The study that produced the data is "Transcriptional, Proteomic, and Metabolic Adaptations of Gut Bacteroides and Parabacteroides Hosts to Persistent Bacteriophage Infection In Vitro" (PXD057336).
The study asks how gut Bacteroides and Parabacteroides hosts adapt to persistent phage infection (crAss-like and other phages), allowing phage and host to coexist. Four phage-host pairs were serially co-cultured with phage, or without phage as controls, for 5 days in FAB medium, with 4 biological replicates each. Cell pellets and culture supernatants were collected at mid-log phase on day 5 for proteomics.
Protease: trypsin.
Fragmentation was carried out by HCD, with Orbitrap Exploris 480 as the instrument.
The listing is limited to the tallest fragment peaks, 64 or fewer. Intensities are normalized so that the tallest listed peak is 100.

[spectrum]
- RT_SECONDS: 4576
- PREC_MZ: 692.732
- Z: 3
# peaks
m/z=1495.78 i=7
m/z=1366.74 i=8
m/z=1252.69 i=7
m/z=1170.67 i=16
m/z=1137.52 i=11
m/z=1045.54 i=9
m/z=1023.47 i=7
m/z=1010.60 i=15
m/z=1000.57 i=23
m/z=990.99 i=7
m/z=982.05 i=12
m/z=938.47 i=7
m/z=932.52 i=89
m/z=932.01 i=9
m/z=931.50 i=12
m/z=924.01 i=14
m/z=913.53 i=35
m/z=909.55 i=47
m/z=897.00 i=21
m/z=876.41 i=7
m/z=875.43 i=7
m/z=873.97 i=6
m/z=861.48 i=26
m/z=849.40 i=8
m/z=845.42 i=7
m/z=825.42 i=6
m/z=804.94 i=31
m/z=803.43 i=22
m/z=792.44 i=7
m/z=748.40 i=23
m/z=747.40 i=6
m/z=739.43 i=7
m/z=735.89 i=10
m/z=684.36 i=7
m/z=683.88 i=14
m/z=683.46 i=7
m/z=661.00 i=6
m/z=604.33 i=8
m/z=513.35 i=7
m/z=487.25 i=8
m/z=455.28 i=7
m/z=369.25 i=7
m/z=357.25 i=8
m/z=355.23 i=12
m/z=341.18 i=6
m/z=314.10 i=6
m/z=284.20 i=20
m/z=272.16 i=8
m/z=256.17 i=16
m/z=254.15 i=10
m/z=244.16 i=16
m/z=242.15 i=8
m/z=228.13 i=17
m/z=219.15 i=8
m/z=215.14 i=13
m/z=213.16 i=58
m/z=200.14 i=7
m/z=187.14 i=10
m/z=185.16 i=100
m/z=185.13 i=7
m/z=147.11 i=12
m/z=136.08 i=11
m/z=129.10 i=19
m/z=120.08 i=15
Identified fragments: 129.10 [y1-18]; 147.11 [y1]; 185.13 [internal AL]; 185.16 [a2]; 213.16 [b2]; 242.15 [internal VAA]; 244.16 [y2]; 256.17 [internal AAL]; 284.20 [b3]; 355.23 [b4]; 357.25 [y3]; 369.25 [internal AALL]; 455.28 [y8^2]; 513.35 [y4]; 683.46 [y6]; 683.88 [y12^2]; 748.40 [y13^2]; 804.94 [y14^2]; 861.48 [y15^2]; 897.00 [y16^2]; 909.55 [y8]; 924.01 [y17-17^2]; 932.52 [y17^2]; 982.05 [y18^2]; 1010.60 [y9]; 1252.69 [y11]; 1366.74 [y12]; 1495.78 [y13]
Interpretation: IVAALLENNQTPEGIRIPK [near certain]
Mods: none | Monoisotopic mass: 2075.1739 Da | Intensity explained: 63% | Cleavages seen: 15 of 18 | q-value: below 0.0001 | Neutral mass: 2075.174 Da | Residues whose order the peaks leave open: N9-Q10, P12-E13, G14-I15
Probable second peptide in the scan: ITGLSPVISIEQK, 2+, precursor 692.91. Ions: 215.14 [b2]; 272.16 [b3]; 604.33 [y5]; 913.53 [y8]; 1000.57 [y9]; 1170.67 [y11]